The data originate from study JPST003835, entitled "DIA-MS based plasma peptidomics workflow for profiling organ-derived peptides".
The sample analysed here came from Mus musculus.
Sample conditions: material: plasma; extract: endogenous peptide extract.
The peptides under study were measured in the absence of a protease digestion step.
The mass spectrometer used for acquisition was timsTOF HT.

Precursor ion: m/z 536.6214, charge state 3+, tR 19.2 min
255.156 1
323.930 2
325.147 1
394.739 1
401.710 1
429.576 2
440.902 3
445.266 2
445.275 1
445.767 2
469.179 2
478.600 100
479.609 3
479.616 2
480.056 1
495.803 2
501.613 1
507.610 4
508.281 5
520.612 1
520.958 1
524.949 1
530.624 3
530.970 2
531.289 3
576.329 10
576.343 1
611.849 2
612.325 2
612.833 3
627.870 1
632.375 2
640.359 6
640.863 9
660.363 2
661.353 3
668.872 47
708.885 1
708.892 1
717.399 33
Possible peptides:
* SSPGGAYVTRSSAVRL 99%
PTMs: none
Error: -0.2 ppm
Share of listed intensity explained: 78%
Cleavages seen: 9 of 15
Source protein: Vimentin (Vim, P20152)
Location: 55-70
Species: Mus musculus
Measured neutral mass: 1606.842 Da
Residues whose order the peaks leave open: Y7-V8, S11-L16
Peak labels:
394.739 → y7 2+
445.266 → y8 2+
478.600 → y14 3+
507.610 → y15 3+
530.624 → precursor-H2O 3+
576.329 → y10 2+
611.849 → y11 2+
632.375 → y6
640.359 → y12 2+
660.363 → y13-NH3 2+
668.872 → y13 2+
708.885 → y14-NH3 2+
717.399 → y14 2+